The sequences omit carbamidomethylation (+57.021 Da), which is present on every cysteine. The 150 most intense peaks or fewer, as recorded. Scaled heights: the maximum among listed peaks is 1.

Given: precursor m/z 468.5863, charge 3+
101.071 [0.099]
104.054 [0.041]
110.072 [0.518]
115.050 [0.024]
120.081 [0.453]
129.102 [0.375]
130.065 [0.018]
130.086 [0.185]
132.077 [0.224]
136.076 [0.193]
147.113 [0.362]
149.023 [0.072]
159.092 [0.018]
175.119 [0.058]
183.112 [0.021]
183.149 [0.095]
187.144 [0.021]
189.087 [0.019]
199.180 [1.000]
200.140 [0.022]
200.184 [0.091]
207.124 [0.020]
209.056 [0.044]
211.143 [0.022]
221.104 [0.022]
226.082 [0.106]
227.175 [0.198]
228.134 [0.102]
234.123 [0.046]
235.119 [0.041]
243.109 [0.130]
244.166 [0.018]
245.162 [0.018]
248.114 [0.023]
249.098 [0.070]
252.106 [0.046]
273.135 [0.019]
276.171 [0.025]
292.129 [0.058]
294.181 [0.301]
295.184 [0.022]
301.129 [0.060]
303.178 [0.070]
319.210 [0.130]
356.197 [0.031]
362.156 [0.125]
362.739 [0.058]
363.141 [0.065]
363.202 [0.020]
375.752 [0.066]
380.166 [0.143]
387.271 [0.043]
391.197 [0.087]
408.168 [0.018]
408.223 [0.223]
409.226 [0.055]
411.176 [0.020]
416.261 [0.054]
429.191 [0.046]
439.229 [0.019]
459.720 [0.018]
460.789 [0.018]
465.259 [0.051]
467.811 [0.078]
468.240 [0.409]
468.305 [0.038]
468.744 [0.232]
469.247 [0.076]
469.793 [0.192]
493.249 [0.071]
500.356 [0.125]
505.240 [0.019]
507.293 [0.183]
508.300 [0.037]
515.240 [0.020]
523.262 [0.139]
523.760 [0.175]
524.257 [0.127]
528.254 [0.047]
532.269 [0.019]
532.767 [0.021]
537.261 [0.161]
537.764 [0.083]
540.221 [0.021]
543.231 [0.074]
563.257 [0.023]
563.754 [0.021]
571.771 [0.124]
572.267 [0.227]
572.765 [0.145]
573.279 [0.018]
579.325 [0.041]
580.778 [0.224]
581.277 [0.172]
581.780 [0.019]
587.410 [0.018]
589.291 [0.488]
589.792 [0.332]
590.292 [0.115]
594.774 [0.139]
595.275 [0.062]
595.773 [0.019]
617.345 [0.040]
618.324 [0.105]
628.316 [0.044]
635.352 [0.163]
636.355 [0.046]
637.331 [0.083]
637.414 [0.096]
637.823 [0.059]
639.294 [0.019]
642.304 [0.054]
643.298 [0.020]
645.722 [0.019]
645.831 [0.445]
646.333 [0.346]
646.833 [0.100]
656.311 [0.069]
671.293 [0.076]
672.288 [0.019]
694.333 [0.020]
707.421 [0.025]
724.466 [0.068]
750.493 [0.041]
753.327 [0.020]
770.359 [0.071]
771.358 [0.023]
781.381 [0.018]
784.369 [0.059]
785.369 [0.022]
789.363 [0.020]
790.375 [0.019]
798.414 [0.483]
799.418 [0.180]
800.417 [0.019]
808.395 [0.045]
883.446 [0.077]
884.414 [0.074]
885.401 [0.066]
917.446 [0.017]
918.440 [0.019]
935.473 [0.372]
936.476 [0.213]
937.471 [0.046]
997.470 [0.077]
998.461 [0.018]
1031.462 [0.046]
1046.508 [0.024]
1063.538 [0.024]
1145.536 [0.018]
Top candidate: LLNQHYQVNFK
Confidence: 99%
Mods: none | Chemical formula: C65H98N18O17 | Mass error: +1.0 ppm | Protein match: Bifunctional glutamate/proline--tRNA ligase (EPRS1, P07814) | Location: 219-229 | Residues whose order the peaks leave open: none
Labelled peaks:
101.071: imm(Q)
110.072: imm(H)
120.081: imm(F)
129.102: y1-H2O
130.086: y1-NH3
136.076: imm(Y)
147.113: y1
199.180: a2
200.140: int(LN-CO)
200.184: a2 iso1
227.175: b2
228.134: int(LN)
243.109: int(NQ)
273.135: int(HY-CO)
276.171: y2-H2O
292.129: int(YQ)
294.181: y2
295.184: y2 iso1
301.129: int(HY)
380.166: int(NQH)
391.197: y3-NH3
408.223: y3
409.226: y3 iso1
429.191: int(QHY)
493.249: int(LNQH)
505.240: int(YQVN)
507.293: y4
508.300: y4 iso1
523.760: y8-NH3++
524.257: y8-NH3++ iso1
528.254: int(HYQV)
532.269: y8++
532.767: y8++ iso1
543.231: int(NQHY)
580.778: y9-NH3++
581.277: y9-NH3++ iso1
581.780: y9-NH3++ iso2
589.291: y9++
589.792: y9++ iso1
590.292: y9++ iso2
618.324: y5-NH3
635.352: y5
636.355: y5 iso1
645.831: y10++
646.333: y10++ iso1
646.833: y10++ iso2
781.381: y6-NH3
798.414: y6
799.418: y6 iso1
800.417: y6 iso2
918.440: y7-NH3
935.473: y7
936.476: y7 iso1
937.471: y7 iso2
1046.508: y8-NH3
1063.538: y8

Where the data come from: Species sampled: Homo sapiens. Experimental condition: run type: fraction series; strain: Hep3B; material: cells; health: hepatocellular carcinoma; method: Q Exactive, data-dependent LC-MS/MS; fraction: fraction 13. Which fragmentation method? HCD.